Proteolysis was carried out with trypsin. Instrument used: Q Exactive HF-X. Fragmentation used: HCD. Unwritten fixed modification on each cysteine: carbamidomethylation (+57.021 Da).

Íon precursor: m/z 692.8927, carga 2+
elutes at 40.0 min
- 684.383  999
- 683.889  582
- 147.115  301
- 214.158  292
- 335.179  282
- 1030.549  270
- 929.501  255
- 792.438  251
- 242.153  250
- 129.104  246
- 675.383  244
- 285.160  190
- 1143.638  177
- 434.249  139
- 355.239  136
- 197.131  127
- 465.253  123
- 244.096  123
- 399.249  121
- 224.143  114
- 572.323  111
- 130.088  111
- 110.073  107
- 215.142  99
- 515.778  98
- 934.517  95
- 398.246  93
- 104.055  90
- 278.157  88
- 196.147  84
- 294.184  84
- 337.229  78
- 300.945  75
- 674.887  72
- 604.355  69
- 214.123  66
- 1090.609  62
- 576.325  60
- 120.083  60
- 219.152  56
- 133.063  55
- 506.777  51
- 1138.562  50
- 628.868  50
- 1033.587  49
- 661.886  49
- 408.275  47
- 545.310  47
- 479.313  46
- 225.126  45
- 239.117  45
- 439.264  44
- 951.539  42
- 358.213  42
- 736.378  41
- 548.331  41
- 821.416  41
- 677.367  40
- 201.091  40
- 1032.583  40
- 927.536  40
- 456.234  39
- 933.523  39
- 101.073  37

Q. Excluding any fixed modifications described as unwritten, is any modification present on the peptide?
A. No, there is none to report.

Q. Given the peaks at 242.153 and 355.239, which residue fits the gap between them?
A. Gap: 113.086 | Match: leucine or isoleucine (L/I) | Residue mass: 113.084

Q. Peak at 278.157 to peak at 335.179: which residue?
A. gap=57.022; residue=glycine (G); residue mass=57.021

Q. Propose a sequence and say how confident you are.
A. QLLTHTSGIVGMK - 99%

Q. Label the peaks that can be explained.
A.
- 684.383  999 precursor-NH3(2+)
- 683.889  582 precursor-H2O(2+)
- 147.115  301 y1
- 214.158  292 a2
- 335.179  282 y3
- 1030.549  270 y10
- 929.501  255 y9
- 792.438  251 y8
- 242.153  250 b2
- 129.104  246 y1-H2O
- 675.383  244 none
- 285.160  190 none
- 1143.638  177 y11
- 434.249  139 y4
- 355.239  136 b3
- 197.131  127 internal-LT-H2O
- 465.253  123 y9(2+)
- 244.096  123 none
- 399.249  121 none
- 224.143  114 b2-H2O
- 572.323  111 y11(2+)
- 130.088  111 y1-NH3
- 110.073  107 H immonium
- 215.142  99 internal-LT
- 515.778  98 y10(2+)
- 934.517  95 b9-NH3
- 398.246  93 none
- 104.055  90 M immonium
- 278.157  88 y2
- 196.147  84 none
- 294.184  84 none
- 337.229  78 b3-H2O
- 300.945  75 none
- 674.887  72 none
- 604.355  69 y6
- 214.123  66 none
- 1090.609  62 b11-NH3
- 576.325  60 b5-NH3
- 120.083  60 none
- 219.152  56 none
- 133.063  55 none
- 506.777  51 y10-H2O(2+)
- 1138.562  50 none
- 628.868  50 y12(2+)
- 1033.587  49 b10-NH3
- 661.886  49 none
- 408.275  47 none
- 545.310  47 b11-H2O(2+)
- 479.313  46 none
- 225.126  45 b2-NH3
- 239.117  45 internal-TH
- 439.264  44 b4-NH3
- 951.539  42 b9
- 358.213  42 none
- 736.378  41 none
- 548.331  41 none
- 821.416  41 none
- 677.367  40 b6-NH3
- 201.091  40 none
- 1032.583  40 none
- 927.536  40 none
- 456.234  39 none
- 933.523  39 b9-H2O
- 101.073  37 a1

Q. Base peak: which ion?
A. m/z: 684.383 | Ion: precursor-NH3(2+) | Description: the whole peptide after loss of ammonia

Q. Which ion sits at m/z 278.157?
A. The annotation at m/z 278.157 is y2, which stands for the last 2 residues (MK), charge 1+.